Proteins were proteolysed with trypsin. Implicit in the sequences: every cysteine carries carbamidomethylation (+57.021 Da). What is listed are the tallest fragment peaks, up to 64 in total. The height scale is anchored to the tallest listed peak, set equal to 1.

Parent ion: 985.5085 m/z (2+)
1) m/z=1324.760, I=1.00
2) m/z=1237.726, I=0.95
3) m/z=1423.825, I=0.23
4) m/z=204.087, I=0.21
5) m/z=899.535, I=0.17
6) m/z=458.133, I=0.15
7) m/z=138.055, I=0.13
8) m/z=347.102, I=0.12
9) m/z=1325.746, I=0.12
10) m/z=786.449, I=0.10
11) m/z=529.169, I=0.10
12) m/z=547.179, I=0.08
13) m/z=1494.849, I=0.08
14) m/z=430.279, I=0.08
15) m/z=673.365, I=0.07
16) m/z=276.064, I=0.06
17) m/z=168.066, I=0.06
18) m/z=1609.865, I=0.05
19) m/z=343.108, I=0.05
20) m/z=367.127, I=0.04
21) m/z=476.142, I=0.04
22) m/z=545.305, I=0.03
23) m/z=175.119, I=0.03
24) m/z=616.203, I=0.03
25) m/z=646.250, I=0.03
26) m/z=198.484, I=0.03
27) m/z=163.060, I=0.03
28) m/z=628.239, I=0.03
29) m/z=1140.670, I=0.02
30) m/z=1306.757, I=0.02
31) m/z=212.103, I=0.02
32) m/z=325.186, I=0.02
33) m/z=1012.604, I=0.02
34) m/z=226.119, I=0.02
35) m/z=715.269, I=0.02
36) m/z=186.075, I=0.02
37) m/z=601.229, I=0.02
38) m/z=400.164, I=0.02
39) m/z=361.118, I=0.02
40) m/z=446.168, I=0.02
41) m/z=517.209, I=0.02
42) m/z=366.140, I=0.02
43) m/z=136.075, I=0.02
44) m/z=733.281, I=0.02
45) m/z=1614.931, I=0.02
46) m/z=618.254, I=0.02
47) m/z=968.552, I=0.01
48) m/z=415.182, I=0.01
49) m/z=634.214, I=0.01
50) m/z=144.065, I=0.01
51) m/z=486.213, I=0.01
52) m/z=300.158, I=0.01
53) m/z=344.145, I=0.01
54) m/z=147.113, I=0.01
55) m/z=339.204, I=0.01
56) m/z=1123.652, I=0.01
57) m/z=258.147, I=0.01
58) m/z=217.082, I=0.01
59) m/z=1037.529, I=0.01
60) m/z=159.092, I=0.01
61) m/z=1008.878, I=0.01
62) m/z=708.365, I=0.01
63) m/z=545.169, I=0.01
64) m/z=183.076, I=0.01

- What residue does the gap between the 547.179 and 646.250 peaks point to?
  It works out to 99.071, which fits valine (V) (residue mass 99.068).

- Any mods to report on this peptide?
  Modifications to report: none.

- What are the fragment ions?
  1324.76 = y12 | 1237.73 = y11 | 1423.83 = y13 | 899.54 = y8 | 458.13 = b4-H2O | 347.10 = int. ACD | 786.45 = y7 | 529.17 = b5-H2O | 547.18 = b5 | 1494.85 = y14 | 430.28 = y4 | 673.37 = y6 | 276.06 = int. CD | 1609.87 = y15 | 343.11 = b3-H2O | 476.14 = b4 | 545.31 = y5 | 175.12 = y1 | 646.25 = b6 | 628.24 = b6-H2O | 1140.67 = y10 | 1306.76 = y12-H2O | 1012.60 = y9 | 226.12 = int. PQ | 715.27 = b7-H2O | 361.12 = b3 | 446.17 = int. CDAV | 733.28 = b7 | 618.25 = a6 | 339.20 = int. PQI | 1123.65 = y10-NH3 | 258.15 = int. AVS | 183.08 = b2-H2O

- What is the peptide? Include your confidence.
  EACDAVSPQILLQDAALR
P(correct): 99%

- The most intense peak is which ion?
  m/z 1324.760 is due to y12, that is, the last 12 residues (SPQILLQDAALR), charge 1+.

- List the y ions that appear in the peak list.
  y1, y4, y5, y6, y7, y8, y9, y10, y11, y12, y13, y14 and y15.